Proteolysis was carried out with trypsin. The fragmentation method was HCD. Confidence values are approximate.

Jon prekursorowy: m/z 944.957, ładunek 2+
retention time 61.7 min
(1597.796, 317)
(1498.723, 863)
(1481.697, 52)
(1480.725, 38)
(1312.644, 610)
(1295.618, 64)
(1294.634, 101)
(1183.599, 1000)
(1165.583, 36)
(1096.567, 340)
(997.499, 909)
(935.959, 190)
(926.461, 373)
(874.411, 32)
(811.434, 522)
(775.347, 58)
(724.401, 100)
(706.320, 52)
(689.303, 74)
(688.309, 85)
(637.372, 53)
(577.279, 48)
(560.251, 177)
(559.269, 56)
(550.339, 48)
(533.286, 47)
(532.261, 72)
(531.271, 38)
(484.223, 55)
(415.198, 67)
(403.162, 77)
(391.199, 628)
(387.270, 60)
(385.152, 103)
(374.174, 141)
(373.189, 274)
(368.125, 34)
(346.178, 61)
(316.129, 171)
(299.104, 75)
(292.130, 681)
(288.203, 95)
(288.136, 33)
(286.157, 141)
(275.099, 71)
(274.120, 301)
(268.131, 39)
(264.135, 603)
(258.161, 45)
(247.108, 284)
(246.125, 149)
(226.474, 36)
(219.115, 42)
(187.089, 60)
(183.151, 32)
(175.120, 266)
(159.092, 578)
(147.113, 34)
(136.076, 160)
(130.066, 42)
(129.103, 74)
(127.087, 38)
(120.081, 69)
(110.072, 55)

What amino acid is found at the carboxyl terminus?
Arginine [R].

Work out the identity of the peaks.
175.120  y1 +R
288.203  y2 +I
387.270  y3 +V
550.339  y4 +Y
637.372  y5 +S
724.401  y6 +S
811.434  y7 +S
926.461  y8 +D
997.499  y9 +A
1096.567  y10 +V
1183.599  y11 +S
1312.644  y12 +E
1498.723  y13 +W
1597.796  y14 +V
292.130  b2 +QY
391.199  b3 +V
577.279  b4 +W
706.320  b5 +E
1165.583  y11-H2O
1294.634  y12-H2O
1295.618  y12-NH3
1480.725  y13-H2O
1481.697  y13-NH3
274.120  b2-H2O
373.189  b3-H2O
374.174  b3-NH3
559.269  b4-H2O
560.251  b4-NH3
688.309  b5-H2O
775.347  b6-H2O
874.411  b7-H2O
264.135  a2
935.959  precursor-H2O++
258.161  VW-CO internal
286.157  VW internal
288.136  WE-CO internal
316.129  WE internal
385.152  WES-H2O internal
403.162  WES internal
415.198  VWE internal
136.076  immonium Y
159.092  immonium W

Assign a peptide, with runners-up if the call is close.
QYVWESVADSSSYVIR
Assignment confidence: 99%

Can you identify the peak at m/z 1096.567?
Ion: y10. m/z: 1096.567. Corresponds to the last 10 residues (VADSSSYVIR), charge 1+.

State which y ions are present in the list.
y1, y2, y3, y4, y5, y6, y7, y8, y9, y10, y11, y12, y13 and y14.

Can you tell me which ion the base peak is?
The annotation at m/z 1183.599 is y11, which stands for the last 11 residues (SVADSSSYVIR), charge 1+.

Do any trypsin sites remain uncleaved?
No site was missed.